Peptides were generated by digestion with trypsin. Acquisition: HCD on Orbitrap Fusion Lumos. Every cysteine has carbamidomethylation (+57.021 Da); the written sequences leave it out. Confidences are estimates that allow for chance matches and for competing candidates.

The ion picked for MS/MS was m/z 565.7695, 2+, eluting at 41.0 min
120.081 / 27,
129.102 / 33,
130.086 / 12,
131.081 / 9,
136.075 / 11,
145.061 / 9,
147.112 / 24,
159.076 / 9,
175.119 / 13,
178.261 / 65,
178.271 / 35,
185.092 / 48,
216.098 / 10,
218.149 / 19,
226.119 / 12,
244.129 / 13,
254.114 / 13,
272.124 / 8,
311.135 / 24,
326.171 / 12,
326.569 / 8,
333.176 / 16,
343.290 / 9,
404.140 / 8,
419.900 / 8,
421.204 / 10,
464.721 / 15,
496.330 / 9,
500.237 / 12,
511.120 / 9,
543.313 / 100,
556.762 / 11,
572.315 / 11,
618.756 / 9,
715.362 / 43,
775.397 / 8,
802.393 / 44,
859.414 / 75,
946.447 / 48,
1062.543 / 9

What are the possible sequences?
[Acetyl]-AASGSGDPLDAK (99%)

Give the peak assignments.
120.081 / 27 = ?,
129.102 / 33 = y1-H2O,
130.086 / 12 = y1-NH3,
131.081 / 9 = int(AS-CO),
136.075 / 11 = ?,
145.061 / 9 = int(SG),
147.112 / 24 = y1,
159.076 / 9 = int(AS),
175.119 / 13 = ?,
178.261 / 65 = ?,
178.271 / 35 = ?,
185.092 / 48 = b2,
216.098 / 10 = int(ASG),
218.149 / 19 = y2,
226.119 / 12 = ?,
244.129 / 13 = a3,
254.114 / 13 = b3-H2O,
272.124 / 8 = b3,
311.135 / 24 = b4-H2O,
326.171 / 12 = int(DPL),
326.569 / 8 = ?,
333.176 / 16 = y3,
343.290 / 9 = ?,
404.140 / 8 = ?,
419.900 / 8 = ?,
421.204 / 10 = y9-H2O++,
464.721 / 15 = y10-H2O++,
496.330 / 9 = ?,
500.237 / 12 = y11-H2O++,
511.120 / 9 = ?,
543.313 / 100 = y5,
556.762 / 11 = prec-H2O++,
572.315 / 11 = ?,
618.756 / 9 = ?,
715.362 / 43 = y7,
775.397 / 8 = ?,
802.393 / 44 = y8,
859.414 / 75 = y9,
946.447 / 48 = y10,
1062.543 / 9 = ?